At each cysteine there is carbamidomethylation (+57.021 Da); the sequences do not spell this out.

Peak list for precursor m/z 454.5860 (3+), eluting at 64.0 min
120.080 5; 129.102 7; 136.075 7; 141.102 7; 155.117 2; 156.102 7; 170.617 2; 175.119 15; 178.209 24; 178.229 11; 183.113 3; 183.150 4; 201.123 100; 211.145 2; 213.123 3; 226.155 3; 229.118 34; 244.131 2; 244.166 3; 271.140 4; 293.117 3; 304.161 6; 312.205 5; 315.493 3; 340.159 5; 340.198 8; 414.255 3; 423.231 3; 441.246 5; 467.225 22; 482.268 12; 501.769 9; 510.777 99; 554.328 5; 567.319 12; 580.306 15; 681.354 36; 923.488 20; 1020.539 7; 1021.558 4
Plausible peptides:
* DILPK[GG]TLYER 99%
Precursor error: +0.8 ppm
Matched intensity: 79%
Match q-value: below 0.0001
Neutral mass: 1360.736 Da
Order not shown by the fragments: D1-I2
Fragment matches: 175.12 [y1] | 304.16 [y2] | 467.23 [y3] | 580.31 [y4] | 681.35 [y5] | 923.49 [y6] | 1020.54 [y7] | 510.78 [y7++] | 567.32 [y8++] | 229.12 [b2] | 501.77 [y7-H2O++] | 201.12 [a2] | 183.15 [int(LP-CO)] | 211.15 [int(LP)] | 312.21 [int(PK[GG]-CO)] | 340.20 [int(PK[GG])] | 423.23 [int(PK[GG]T-H2O)] | 441.25 [int(PK[GG]T)] | 554.33 [int(LPK[GG]T)] | 136.08 [imm(Y)]

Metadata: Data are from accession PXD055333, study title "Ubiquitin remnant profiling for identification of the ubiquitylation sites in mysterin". Taxonomy: Homo sapiens. Recorded for this sample: strain: HEK293T; material: cells; genotype: mysterin wild type overexpression; extract: K-ε-GG ubiquitin remnant peptide enrichment. The protease used was trypsin. Tandem mass spectra were obtained on Orbitrap Fusion Lumos by means of HCD fragmentation.